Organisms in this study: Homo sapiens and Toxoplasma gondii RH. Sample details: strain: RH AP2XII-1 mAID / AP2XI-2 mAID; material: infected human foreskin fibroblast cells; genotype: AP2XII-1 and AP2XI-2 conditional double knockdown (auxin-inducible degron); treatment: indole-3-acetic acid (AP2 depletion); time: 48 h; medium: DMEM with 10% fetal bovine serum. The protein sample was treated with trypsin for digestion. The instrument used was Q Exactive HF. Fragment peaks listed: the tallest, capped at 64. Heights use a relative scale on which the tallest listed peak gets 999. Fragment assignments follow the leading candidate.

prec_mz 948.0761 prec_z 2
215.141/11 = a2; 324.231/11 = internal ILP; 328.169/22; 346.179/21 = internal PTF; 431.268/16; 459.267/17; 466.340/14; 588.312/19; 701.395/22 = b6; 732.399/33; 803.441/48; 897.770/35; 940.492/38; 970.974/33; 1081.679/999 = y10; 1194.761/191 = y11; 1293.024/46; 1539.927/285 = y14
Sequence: EILPTFLPAIISQLALR
ID confidence: 0.60
Next best: something unlisted, probability 0.40
Precursor neutral mass: 1894.138 Da